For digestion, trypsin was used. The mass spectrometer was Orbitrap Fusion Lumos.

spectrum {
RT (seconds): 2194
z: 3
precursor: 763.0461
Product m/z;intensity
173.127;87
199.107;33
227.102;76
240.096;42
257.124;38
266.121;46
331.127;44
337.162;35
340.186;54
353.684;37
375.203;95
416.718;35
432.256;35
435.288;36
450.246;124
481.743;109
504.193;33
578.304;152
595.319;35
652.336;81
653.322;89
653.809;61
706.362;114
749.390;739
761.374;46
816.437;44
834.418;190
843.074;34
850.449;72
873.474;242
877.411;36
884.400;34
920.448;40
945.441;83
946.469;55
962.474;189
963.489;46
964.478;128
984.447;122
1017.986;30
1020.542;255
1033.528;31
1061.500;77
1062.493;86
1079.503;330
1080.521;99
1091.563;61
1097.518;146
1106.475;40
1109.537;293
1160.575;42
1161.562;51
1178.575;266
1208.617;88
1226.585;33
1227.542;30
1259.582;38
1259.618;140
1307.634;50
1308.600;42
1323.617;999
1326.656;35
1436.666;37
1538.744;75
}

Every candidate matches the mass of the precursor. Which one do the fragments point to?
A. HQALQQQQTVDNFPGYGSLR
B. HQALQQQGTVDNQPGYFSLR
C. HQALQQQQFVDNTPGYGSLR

Option C.

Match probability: 99%
Identified fragments:
199.107 → internal-TP
257.124 → internal-QQ
266.121 → b2+
337.162 → b3+
353.684 → b6++
375.203 → y7++
416.718 → y8-H2O++
432.256 → y4+
450.246 → b4+
481.743 → b8++
578.304 → b5+
595.319 → y5+
652.336 → y6+
653.322 → b11-H2O++
653.809 → b11-NH3++
706.362 → b6+
749.390 → y7+
834.418 → b7+
850.449 → y8+
945.441 → b8-NH3+
946.469 → y9-H2O+
962.474 → b8+
964.478 → y9+
1061.500 → y10-H2O+
1062.493 → y10-NH3+
1079.503 → y10+
1109.537 → b9+
1160.575 → y11-H2O+
1161.562 → y11-NH3+
1178.575 → y11+
1208.617 → b10+
1307.634 → y12-H2O+
1308.600 → y12-NH3+
1436.666 → y13-NH3+
1538.744 → b13+